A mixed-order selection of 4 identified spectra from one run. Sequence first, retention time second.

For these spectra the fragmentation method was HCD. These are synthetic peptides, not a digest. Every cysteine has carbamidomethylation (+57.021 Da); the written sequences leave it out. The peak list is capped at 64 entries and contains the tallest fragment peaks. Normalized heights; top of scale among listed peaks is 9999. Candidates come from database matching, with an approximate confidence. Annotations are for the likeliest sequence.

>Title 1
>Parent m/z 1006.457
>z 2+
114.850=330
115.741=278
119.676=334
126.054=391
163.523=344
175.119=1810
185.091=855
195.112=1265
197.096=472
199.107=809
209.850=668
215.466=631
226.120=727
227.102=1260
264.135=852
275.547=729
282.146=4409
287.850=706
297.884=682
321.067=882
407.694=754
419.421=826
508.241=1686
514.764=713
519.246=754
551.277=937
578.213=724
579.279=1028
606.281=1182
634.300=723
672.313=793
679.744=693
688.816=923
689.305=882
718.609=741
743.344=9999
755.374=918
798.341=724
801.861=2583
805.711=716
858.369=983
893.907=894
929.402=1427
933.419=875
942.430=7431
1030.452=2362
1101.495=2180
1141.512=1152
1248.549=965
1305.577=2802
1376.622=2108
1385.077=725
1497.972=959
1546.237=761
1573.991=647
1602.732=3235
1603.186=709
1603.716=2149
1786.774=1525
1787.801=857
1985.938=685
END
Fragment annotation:
* 175.119 = y1 +R
* 519.246 = y4 +SQE
* 606.281 = y5 +S
* 743.344 = y6 +H
* 858.369 = y7 +D
* 929.402 = y8 +A
* 1030.452 = y9 +T
* 1101.495 = y10 +A
* 1248.549 = y11 +F
* 1305.577 = y12 +G
* 1376.622 = y13 +A
* 688.816 = y13^2
* 1602.732 = y15 +PE
* 801.861 = y15^2
* 1786.774 = y17 +PS
* 893.907 = y17^2
* 942.430 = y18^2 +P
* 226.120 = b3 +GAP
* 933.419 = y18-H2O^2
* 185.091 = PS internal
* 195.112 = PP internal
* 199.107 = PE-CO internal
* 227.102 = PE internal
* 264.135 = PPS-H2O internal
* 282.146 = PPS internal
* 508.241 = PPSPE internal
* 579.279 = PPSPEA internal
Assignment: GAPPSPEAGFATADHSSQER
ID confidence: very strong
Retention time: 25.1 min

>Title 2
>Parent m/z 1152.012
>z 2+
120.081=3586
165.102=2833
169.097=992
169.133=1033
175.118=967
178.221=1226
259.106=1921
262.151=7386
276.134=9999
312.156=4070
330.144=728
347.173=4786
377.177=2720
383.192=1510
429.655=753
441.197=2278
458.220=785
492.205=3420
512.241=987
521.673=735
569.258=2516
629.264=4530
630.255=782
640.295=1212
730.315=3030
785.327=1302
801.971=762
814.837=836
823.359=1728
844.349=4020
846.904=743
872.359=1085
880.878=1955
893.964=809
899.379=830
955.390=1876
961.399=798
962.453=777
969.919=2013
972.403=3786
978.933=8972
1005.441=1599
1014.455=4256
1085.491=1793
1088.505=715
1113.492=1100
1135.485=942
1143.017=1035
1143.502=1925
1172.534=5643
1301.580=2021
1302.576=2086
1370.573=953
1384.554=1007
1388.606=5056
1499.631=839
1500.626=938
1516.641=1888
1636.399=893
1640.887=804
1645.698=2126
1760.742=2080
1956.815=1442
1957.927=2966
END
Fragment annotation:
* 175.118 = y1 +R
* 262.151 = y2 +S
* 377.177 = y3 +D
* 492.205 = y4 +D
* 629.264 = y5 +H
* 730.315 = y6 +T
* 844.349 = y7 +N
* 972.403 = y8 +Q
* 1085.491 = y9 +L
* 1172.534 = y10 +S
* 1301.580 = y11 +E
* 1388.606 = y12 +S
* 1516.641 = y13 +Q
* 1645.698 = y14 +E
* 823.359 = y14^2
* 1760.742 = y15 +D
* 880.878 = y15^2
* 1956.815 = y17 +PV
* 978.933 = y17^2
* 1014.455 = y18^2 +A
* 276.134 = b2 +FQ
* 347.173 = b3 +A
* 955.390 = y8-NH3
* 1370.573 = y12-H2O
* 1499.631 = y13-NH3
* 814.837 = y14-NH3^2
* 872.359 = y15-NH3^2
* 969.919 = y17-H2O^2
* 1005.441 = y18-H2O^2
* 259.106 = b2-NH3
* 330.144 = b3-NH3
* 1113.492 = b10-H2O
* 1143.017 = prec-H2O^2
* 1143.502 = prec-NH3^2
* 169.097 = AP internal
* 312.156 = PVD internal
* 383.192 = APVD internal
* 441.197 = PVDE internal
* 569.258 = PVDEQ internal
* 120.081 = imm(F)
* 1302.576 = y11 13C
* 1500.626 = y13-NH3 13C
Assignment: FQAPVDEQSESLQNTHDDSR
ID confidence: very strong
Retention time: 26.5 min

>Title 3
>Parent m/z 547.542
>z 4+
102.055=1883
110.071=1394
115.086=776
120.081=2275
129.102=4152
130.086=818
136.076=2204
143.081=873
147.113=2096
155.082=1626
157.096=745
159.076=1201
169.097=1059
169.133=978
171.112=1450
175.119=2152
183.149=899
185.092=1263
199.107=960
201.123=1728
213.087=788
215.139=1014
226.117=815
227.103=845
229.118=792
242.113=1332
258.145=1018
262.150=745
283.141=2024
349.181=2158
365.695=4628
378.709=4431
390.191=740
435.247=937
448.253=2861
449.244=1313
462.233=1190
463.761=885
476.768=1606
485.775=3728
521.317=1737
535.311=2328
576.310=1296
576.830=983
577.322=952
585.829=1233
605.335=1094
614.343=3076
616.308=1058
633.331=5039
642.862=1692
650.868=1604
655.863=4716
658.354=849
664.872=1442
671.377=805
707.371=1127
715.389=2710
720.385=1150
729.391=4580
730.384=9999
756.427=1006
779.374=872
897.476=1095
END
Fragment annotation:
* 175.119 = y1 +R
* 262.150 = y2 +S
* 349.181 = y3 +S
* 448.253 = y4 +V
* 576.310 = y5 +Q
* 633.331 = y6 +G
* 730.384 = y7 +P
* 365.695 = y7^2
* 378.709 = b6^2
* 435.247 = b7^2 +L
* 485.775 = b8^2 +T
* 535.311 = b9^2 +V
* 585.829 = b10^2 +T
* 614.343 = b11^2 +G
* 664.872 = b12^2 +T
* 729.391 = b13^2 +E
* 616.308 = y6-NH3
* 707.371 = y14-H2O^2
* 476.768 = b8-H2O^2
* 576.830 = b10-H2O^2
* 577.322 = b10-NH3^2
* 605.335 = b11-H2O^2
* 655.863 = b12-H2O^2
* 720.385 = b13-H2O^2
* 155.082 = PG internal
* 159.076 = TG internal
* 199.107 = EP-CO internal
* 201.123 = SI internal
* 215.139 = LT internal
* 227.103 = EP internal
* 229.118 = DL internal
* 258.145 = VTG internal
* 283.141 = PGQ internal
* 102.055 = imm(E)
Assignment: RRSIQDLTVTGTEPGQVSSR
ID confidence: very strong
Retention time: 26.6 min

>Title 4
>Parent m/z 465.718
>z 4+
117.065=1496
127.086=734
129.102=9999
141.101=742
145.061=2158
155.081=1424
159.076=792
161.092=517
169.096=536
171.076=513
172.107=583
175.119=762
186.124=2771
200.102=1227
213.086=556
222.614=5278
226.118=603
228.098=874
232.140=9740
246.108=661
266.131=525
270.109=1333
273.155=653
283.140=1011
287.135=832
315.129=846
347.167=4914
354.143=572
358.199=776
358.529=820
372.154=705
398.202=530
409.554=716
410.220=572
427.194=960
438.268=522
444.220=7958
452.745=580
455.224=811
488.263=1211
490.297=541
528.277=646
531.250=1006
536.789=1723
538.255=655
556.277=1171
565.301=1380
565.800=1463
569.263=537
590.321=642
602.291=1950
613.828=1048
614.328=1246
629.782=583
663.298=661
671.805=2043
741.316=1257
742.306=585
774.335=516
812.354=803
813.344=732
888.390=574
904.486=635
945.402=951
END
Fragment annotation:
* 175.119 = y1 +R
* 232.140 = y2 +G
* 347.167 = y3 +D
* 444.220 = y4 +P
* 222.614 = y4^2
* 531.250 = y5 +S
* 266.131 = y5^2
* 602.291 = y6 +A
* 774.335 = y8 +GD
* 888.390 = y9 +N
* 945.402 = y10 +G
* 671.805 = y14^2
* 145.061 = b2 +SG
* 246.108 = b3 +T
* 629.782 = b14^2
* 427.194 = y4-NH3
* 663.298 = y14-NH3^2
* 228.098 = b3-H2O
* 315.129 = b4-H2O
* 372.154 = b5-H2O
* 117.065 = a2
* 127.086 = PG-CO internal
* 155.081 = PG internal
* 159.076 = GT internal
* 186.124 = GK internal
* 213.086 = PD internal
* 270.109 = PGD internal
* 273.155 = SGK internal
* 398.202 = KPGD internal
* 455.224 = PGDKG internal
* 569.263 = PGDKGN internal
Assignment: SGTSGKPGDKGNGDASPDGR
ID confidence: very strong
Retention time: 9.2 min